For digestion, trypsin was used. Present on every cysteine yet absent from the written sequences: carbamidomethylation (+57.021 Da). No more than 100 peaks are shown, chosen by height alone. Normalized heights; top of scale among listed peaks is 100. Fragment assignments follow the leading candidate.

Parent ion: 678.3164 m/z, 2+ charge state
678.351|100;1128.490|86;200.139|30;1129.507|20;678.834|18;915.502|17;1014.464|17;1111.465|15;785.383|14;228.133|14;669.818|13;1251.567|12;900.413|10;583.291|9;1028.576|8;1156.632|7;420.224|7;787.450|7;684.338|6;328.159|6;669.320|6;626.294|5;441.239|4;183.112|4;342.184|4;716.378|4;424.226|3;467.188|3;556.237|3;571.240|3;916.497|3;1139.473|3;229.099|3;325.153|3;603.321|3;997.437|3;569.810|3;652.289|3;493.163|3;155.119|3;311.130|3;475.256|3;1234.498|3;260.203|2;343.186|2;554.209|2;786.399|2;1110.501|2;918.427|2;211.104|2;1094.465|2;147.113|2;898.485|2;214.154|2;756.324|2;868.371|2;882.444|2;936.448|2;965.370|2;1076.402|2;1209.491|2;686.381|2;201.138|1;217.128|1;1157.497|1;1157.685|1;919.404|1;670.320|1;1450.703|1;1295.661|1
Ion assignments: 147.113 = y1, 420.224 = y3, 583.291 = y4, 684.338 = y5, 785.383 = y6, 900.413 = y7, 1014.464 = y8, 1128.490 = y9, 228.133 = b2, 571.240 = b5, 997.437 = y8-NH3, 1110.501 = y9-H2O, 1111.465 = y9-NH3, 556.237 = y9-NH3++, 211.104 = b2-NH3, 325.153 = b3-NH3, 554.209 = b5-NH3, 756.324 = b7-NH3, 200.139 = a2, 669.320 = prec-H2O++
Candidate: NINNDTTYCIK (firm)
Mass error: -0.3 ppm
Bond coverage: 8 of 10
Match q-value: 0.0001
Neutral mass: 1354.618 Da
Residues whose order the peaks leave open: N1-I2, C9-I10